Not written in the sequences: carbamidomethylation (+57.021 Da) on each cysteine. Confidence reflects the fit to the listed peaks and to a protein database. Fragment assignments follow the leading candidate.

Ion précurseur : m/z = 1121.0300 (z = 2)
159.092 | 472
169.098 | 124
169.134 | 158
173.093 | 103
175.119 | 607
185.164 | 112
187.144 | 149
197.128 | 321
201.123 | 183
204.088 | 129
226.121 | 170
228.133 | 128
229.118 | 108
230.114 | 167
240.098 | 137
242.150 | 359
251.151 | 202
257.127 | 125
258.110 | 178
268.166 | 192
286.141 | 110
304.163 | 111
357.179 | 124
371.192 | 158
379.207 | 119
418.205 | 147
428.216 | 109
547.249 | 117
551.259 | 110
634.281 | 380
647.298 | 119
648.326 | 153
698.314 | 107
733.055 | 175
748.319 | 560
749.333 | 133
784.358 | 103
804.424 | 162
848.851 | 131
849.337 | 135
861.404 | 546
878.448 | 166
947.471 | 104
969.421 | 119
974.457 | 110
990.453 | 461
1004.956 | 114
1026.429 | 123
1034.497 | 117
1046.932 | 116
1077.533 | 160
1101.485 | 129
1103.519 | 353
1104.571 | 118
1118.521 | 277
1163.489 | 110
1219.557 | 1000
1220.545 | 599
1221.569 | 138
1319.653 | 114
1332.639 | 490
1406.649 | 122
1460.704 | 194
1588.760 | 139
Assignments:
- y1, 175.12
- y2, 304.16
- int DLQ, 357.18
- int QEL, 371.19
- y3, 418.21
- int ADLQ, 428.22
- y4, 547.25
- y5, 634.28
- y6, 748.32
- y7, 861.40
- y8, 990.45
- y9-NH3, 1101.49
- y9, 1118.52
- y10, 1219.56
- y11, 1332.64
- y12, 1460.70
- y13, 1588.76
First choice: [-17.0265]-QELADLQQITQELNSENER
Match confidence: 99%
PTMs: cyclisation to pyroglutamate on the N-terminus
Elemental formula: C92H149N27O38
Theoretical neutral mass: 2240.0557 Da
Mass error: -4.6 ppm
Source protein: Cytospin-A (SPECC1L, Q69YQ0)

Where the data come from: In terms of species, the sample is from Homo sapiens. Sample conditions: strain: OVISE; material: cultured cells; genotype: ARID1A mutant with tet-inducible wild-type ARID1A; treatment: vehicle (DMSO); time: 96 h; medium: RPMI 1640 with 10% fetal calf serum. The technique used to fragment the peptides was HCD.